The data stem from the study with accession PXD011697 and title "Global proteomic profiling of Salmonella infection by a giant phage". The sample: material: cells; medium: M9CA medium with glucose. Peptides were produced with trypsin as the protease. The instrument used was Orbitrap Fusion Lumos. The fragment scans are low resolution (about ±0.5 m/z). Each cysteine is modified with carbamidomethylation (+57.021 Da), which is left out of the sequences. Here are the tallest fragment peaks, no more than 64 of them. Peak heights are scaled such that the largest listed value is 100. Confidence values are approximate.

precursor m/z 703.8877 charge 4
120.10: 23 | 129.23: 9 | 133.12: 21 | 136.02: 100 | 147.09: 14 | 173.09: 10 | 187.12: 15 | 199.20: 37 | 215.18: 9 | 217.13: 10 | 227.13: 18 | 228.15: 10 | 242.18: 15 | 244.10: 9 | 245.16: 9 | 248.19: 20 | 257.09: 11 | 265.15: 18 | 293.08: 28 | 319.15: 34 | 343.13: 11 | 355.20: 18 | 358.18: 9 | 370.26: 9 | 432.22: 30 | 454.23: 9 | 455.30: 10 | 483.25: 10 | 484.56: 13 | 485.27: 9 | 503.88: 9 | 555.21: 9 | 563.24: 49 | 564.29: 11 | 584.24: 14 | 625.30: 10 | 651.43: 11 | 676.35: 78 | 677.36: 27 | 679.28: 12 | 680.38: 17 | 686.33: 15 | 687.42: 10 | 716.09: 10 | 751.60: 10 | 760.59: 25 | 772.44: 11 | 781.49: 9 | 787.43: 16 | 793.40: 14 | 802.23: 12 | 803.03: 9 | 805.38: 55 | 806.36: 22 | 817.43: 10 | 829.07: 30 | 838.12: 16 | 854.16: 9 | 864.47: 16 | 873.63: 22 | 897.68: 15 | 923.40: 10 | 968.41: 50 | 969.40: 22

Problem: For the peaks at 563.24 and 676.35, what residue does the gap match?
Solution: gap=113.11; residue=leucine or isoleucine (L/I); residue mass=113.08

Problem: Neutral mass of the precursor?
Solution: 2811.522 Da, which is the difference m/z − 1.00728 multiplied by 4.

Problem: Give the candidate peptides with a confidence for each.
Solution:
#1 LLQGATLQQALEHVTAAVYEIMIATK (prob. 0.99)

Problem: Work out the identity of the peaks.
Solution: 136.02 is imm Y; 147.09 is y1; 199.20 is a2; 227.13 is b2; 248.19 is y2; 319.15 is y3; 355.20 is b3; 432.22 is y4; 483.25 is b5; 563.24 is y5; 564.29 is y5 M+1; 584.24 is b6; 676.35 is y6; 677.36 is y6 M+1; 680.38 is b7-NH3; 787.43 is y7-H2O; 793.40 is b15-H2O++; 805.38 is y7; 806.36 is y7 M+1; 829.07 is b16-H2O++; 838.12 is b16++; 864.47 is b17-H2O++; 873.63 is b17++; 968.41 is y8; 969.40 is y8 M+1

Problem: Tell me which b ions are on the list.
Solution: b2, b3, b5, b6, b16 and b17.

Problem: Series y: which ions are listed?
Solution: y1, y2, y3, y4, y5, y6, y7 and y8.

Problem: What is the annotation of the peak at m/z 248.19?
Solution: The ion y2 accounts for m/z 248.19: the last 2 residues (TK), charge 1+.

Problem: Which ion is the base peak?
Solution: Assignment for m/z 136.02: imm Y, i.e. the immonium ion of tyrosine.